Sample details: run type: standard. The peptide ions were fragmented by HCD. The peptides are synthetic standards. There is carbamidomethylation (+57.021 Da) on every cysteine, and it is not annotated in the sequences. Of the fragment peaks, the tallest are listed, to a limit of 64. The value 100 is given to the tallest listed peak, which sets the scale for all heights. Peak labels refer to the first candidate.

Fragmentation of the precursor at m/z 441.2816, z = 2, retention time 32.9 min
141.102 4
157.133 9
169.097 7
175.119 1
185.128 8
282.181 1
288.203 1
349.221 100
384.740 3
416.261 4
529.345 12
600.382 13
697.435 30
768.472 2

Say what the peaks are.
y6(2+) at 349.221 | y6 at 697.435 | y5 at 600.382 | y4 at 529.345 | a2 at 157.133 | b2 at 185.128 | int AP at 169.097 | y3 at 416.261 | int AP-CO at 141.102 | y7(2+) at 384.740 | y7 at 768.472 | b3 at 282.181 | y1 at 175.119 | y2 at 288.203

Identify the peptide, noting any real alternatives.
IAPAIQLR, 0.99

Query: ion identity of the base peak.
m/z: 349.221 | Ion: y6(2+) | Description: the last 6 residues (PAIQLR), charge 2+

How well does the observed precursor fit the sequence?
The calculated m/z equals 441.2820; accordingly, the error equals -0.9 ppm.

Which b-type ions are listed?
b2 and b3.

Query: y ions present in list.
y1, y2, y3, y4, y5, y6 and y7.